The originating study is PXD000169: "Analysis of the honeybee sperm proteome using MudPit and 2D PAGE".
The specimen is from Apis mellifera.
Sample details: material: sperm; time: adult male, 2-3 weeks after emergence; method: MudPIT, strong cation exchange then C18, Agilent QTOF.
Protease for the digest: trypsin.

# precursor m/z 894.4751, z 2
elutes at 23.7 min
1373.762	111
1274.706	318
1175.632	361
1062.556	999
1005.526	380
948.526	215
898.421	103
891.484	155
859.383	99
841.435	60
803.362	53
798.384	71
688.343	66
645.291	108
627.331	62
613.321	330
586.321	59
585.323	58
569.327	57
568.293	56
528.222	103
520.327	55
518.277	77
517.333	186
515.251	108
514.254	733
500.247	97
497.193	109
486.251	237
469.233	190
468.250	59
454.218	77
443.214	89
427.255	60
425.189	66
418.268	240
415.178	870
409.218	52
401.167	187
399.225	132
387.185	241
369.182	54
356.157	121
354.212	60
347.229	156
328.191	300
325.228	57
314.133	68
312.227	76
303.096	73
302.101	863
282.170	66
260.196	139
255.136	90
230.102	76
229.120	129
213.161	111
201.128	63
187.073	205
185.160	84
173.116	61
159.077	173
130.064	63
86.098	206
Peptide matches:
#1 DADLVVIGGGPGGYVASIK - high
Molecular formula: C80H130N20O26
Calculated monoisotopic mass: 1786.9465 Da
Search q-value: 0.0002
Source protein: Dihydrolipoyl dehydrogenase (LOC102655391, A0A7M7MTH1)
Position in protein: 38-56
Precursor neutral mass: 1786.936 Da
Residues the ladder does not order: D1-A2, P11-Y14, I18-K19
Ion assignments: [(86.098, "L/I immonium"), (159.077, "a2"), (187.073, "b2"), (213.161, "LV internal"), (229.120, "DL internal"), (260.196, "y2"), (302.101, "b3"), (312.227, "LVV internal"), (328.191, "DLV internal"), (347.229, "y3"), (387.185, "a4"), (399.225, "ADLV internal"), (415.178, "b4"), (418.268, "y4"), (427.255, "DLVV internal"), (486.251, "a5"), (514.254, "b5"), (515.251, "b5 13C"), (517.333, "y5"), (585.323, "a6"), (613.321, "b6"), (891.484, "y9"), (948.526, "y10"), (1005.526, "y11"), (1062.556, "y12"), (1175.632, "y13"), (1274.706, "y14"), (1373.762, "y15")]